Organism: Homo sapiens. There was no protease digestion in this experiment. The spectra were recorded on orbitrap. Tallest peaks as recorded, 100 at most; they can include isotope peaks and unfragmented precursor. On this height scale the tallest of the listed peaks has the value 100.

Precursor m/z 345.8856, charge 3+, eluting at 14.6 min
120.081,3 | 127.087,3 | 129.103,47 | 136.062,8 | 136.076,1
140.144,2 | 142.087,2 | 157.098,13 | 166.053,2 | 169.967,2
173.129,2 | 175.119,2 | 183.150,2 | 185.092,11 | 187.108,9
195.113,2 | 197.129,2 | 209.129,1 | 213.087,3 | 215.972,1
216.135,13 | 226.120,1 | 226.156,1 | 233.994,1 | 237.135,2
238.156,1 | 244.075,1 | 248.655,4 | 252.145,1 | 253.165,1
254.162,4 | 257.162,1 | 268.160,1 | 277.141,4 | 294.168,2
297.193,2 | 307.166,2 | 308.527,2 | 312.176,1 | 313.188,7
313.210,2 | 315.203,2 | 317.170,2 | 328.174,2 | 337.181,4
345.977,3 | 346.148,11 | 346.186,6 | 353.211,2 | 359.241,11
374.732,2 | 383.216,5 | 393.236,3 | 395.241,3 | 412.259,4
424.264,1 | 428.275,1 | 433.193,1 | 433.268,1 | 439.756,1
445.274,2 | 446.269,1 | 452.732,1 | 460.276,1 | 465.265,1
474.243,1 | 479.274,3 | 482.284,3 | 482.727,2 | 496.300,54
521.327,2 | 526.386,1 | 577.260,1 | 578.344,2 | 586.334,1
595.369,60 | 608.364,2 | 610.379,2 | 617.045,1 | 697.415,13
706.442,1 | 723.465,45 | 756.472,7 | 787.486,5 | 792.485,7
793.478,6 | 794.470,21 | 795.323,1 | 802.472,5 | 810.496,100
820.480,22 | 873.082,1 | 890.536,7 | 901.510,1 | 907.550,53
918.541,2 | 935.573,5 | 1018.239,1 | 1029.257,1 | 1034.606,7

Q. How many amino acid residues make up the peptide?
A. The peptide is 9 residues long.

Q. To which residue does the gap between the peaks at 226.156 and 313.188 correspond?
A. That is a gap of 87.032, so it matches serine (S) (residue mass 87.032).

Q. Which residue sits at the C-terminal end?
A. Leucine or isoleucine (L/I)

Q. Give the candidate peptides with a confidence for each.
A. KPSKVHRAL (99%)

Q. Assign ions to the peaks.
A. b3²⁺ (157.098), int. PS (185.092), b2-NH3 (209.129), int. SK (216.135), b2 (226.156), int. VH (237.135), y4²⁺ (248.655), int. HR (294.168), int. SKV-H2O (297.193), b3 (313.188), int. SKV (315.203), y3 (359.241), int. VHR (393.236), int. PSKV (412.259), y8-H2O²⁺ (445.274), y4-NH3 (479.274), y4 (496.300), y5-NH3 (578.344), y5 (595.369), y6-NH3 (706.442), y6 (723.465), y7-H2O (792.485), y7-NH3 (793.478), y7 (810.496), y8 (907.550)

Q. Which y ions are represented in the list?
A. y3, y4, y5, y6, y7 and y8.

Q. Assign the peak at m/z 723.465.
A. It is y6 at m/z 723.465: the last 6 residues (KVHRAL), charge 1+.

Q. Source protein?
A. Nuclear pore complex protein Nup155 (NUP155, O75694), residues 404 to 412.

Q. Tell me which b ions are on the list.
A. b2 and b3.